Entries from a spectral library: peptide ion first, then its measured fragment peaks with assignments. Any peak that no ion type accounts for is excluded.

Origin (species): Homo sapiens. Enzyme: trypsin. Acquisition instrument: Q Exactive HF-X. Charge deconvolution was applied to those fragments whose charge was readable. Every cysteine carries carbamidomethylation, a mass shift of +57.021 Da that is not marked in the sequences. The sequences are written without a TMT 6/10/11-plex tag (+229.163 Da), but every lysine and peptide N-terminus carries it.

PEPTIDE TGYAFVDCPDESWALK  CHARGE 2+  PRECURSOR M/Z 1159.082
120.0810 [3.1] <F immonium>
133.0433 [2.6] <C(cam) immonium>
159.0921 [11.7] <W immonium>
213.0875 [5.8] <internal PD>
230.1708 [100.0] <intact tag>
276.0655 [3.3] <internal DC>
292.1300 [3.6] <internal GYA>
303.2238 [12.7] <a1>
331.2187 [22.5] <b1>
342.1304 [10.7] <internal PDE>
345.1566 [2.1] <internal SWA>
360.2450 [2.5] <a2>
373.1186 [2.8] <internal DCP>
376.2767 [74.3] <y1>
388.2402 [25.4] <b2>
429.1620 [5.0] <internal PDES>
489.3611 [39.6] <y2>
502.1614 [2.7] <internal CPDE>
523.3090 [28.4] <a3>
551.3041 [48.4] <b3>
560.3983 [35.5] <y3>
594.3466 [13.7] <a4>
622.3415 [52.0] <b4>
686.2795 [2.2] <internal PDESWA>
741.4156 [18.3] <a5>
746.4785 [14.8] <y4>
769.4106 [47.2] <b5>
833.5107 [16.3] <y5>
840.4834 [5.9] <a6>
868.4792 [20.5] <b6>
944.5436 [4.8] <y6-H2O>
962.5536 [16.1] <y6>
983.5065 [55.3] <b7>
1077.5815 [2.6] <y7>
1115.5420 [8.9] <a8>
1143.5372 [15.7] <b8>
1174.6340 [18.7] <y8>
1334.6643 [15.2] <y9>
1355.6165 [9.7] <b10>
1449.6914 [8.7] <y10>
1484.6588 [4.7] <b11>
1548.7609 [5.1] <y11>
1553.6802 [2.5] <b12-H2O>
1571.6945 [3.9] <b12>
1695.8274 [3.7] <y12>
1766.8682 [2.0] <y13>
2317.1643 [28.8] <prec>
Confidence in the match: confident

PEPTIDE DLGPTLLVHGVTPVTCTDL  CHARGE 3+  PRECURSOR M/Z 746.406
110.0715 [69.4] <H immonium>
132.1021 [6.7] <y1>
133.0433 [15.7] <C(cam) immonium>
230.1709 [100.0] <intact tag>
247.1295 [7.2] <y2>
280.1664 [5.1] <internal VTP-H2O>
294.1567 [8.6] <internal VHG>
298.1769 [5.6] <internal VTP>
345.1980 [7.1] <b1>
458.2813 [5.8] <b2>
515.3038 [6.0] <b3>
713.4050 [6.7] <b5>
808.4786 [12.9] <b6-H2O>
826.4907 [25.1] <b6>
939.5736 [32.5] <b7>
1038.6425 [29.4] <b8>
1175.7004 [18.1] <b9>
1232.7227 [41.4] <b10>
1331.7920 [16.6] <b11>
1414.8289 [28.4] <b12-H2O>
1432.8406 [16.5] <b12>
Confidence in the match: confident

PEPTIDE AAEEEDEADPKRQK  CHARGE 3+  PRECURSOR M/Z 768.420
102.0553 [1.4] <E immonium>
112.0872 [1.0] <R-NH3 immonium>
230.1710 [21.5] <intact tag>
273.2133 [3.3] <a1>
301.2085 [4.0] <b1>
372.2454 [2.7] <b2>
376.2771 [2.3] <y1>
501.2888 [3.2] <b3>
504.3360 [1.2] <y2>
630.3314 [2.2] <b4>
759.3745 [2.3] <b5>
874.4029 [7.5] <b6>
1003.4448 [2.4] <b7>
1074.4847 [1.9] <b8>
1097.7228 [20.3] <y5-NH3>
1114.7495 [100.0] <y5>
1189.5088 [25.2] <b9>
1212.7480 [1.4] <y6-NH3>
1300.8149 [3.5] <y7>
1429.8571 [6.7] <y8>
1673.9272 [1.5] <y10>
2003.0486 [1.8] <y13>
2303.2505 [60.2] <prec>
Confidence in the match: confident